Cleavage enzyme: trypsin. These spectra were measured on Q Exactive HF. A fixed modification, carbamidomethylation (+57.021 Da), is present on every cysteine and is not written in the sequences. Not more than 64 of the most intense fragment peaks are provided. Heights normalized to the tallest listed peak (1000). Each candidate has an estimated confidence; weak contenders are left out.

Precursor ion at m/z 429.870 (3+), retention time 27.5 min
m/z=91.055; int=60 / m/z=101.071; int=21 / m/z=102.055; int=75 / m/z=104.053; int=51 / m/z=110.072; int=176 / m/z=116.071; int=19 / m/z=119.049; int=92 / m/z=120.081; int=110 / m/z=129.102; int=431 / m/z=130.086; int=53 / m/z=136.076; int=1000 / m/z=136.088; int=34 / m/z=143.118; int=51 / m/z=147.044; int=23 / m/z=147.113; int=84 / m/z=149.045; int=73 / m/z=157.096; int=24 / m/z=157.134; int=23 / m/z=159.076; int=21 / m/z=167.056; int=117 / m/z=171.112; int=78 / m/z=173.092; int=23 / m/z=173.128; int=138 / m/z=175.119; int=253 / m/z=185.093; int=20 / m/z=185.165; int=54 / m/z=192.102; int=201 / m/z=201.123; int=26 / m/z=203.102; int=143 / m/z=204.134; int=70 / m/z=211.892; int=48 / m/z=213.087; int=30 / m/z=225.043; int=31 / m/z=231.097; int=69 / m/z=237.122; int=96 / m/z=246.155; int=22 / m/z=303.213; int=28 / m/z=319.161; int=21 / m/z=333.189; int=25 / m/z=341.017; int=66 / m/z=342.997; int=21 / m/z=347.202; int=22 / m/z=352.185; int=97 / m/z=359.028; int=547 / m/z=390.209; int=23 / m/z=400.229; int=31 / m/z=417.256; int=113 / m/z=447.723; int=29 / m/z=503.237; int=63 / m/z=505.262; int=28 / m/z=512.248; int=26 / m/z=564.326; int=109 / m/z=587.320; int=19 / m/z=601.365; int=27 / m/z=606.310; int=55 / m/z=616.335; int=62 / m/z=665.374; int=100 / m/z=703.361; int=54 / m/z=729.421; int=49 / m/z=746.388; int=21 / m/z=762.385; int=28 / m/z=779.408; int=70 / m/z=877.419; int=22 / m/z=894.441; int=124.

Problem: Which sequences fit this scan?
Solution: YTEDNTFNKR [confident, 99%]

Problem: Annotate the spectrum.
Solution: immonium E at 102.06, immonium F at 120.08, immonium Y at 136.08, y1+ at 175.12, a2+ at 237.12, y2+ at 303.21, y5++ at 333.19, y6++ at 390.21, y3-NH3+ at 400.23, y3+ at 417.26, y7++ at 447.72, y8-H2O++ at 503.24, y8++ at 512.25, y4+ at 564.33, y5+ at 665.37, y6-NH3+ at 762.39, y6+ at 779.41, y7-NH3+ at 877.42, y7+ at 894.44

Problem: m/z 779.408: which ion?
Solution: Assignment for m/z 779.408: y6+, i.e. the last 6 residues (NTFNKR), charge 1+.

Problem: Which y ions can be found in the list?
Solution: y1, y2, y3, y4, y5, y6, y7 and y8.

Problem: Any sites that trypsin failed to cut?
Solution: Number missed: 1, directly after K9.

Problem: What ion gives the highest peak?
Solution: That's immonium Y at m/z 136.076, in other words the immonium ion of tyrosine.